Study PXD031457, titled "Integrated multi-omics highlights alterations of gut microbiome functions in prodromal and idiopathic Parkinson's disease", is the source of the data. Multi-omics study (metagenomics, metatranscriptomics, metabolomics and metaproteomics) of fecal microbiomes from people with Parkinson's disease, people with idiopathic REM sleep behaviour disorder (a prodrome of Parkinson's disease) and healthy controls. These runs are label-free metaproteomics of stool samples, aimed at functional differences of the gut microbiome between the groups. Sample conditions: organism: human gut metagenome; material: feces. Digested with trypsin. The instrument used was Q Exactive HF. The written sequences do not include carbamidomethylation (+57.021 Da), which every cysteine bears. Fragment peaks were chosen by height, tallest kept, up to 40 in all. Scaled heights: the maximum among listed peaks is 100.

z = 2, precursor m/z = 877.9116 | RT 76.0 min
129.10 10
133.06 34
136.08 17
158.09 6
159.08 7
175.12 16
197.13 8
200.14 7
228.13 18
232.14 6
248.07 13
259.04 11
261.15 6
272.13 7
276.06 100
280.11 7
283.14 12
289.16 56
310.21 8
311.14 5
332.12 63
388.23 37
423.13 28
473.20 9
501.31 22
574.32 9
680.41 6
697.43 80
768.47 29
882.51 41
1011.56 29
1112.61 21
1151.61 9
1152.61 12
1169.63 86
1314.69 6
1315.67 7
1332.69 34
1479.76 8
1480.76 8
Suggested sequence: DCFYGTENAPVIVGGR (prob. 99%)
Precursor error: -0.4 ppm; Intensity explained: 81%; Order not shown by the fragments: D1-C2, P10-V11
Marked peaks:
175.12 y1
232.14 y2
289.16 y3
388.23 y4
501.31 y5
697.43 y7
768.47 y8
882.51 y9
1011.56 y10
1112.61 y11
1169.63 y12
1332.69 y13
1479.76 y14
276.06 b2
423.13 b3
158.09 y1-NH3
272.13 y3-NH3
680.41 y7-NH3
1151.61 y12-H2O
1152.61 y12-NH3
1314.69 y13-H2O
1315.67 y13-NH3
248.07 a2
159.08 internal GT
197.13 internal PV
283.14 internal FY-CO
310.21 internal PVI
311.14 internal FY
136.08 immonium Y
1480.76 y14 13C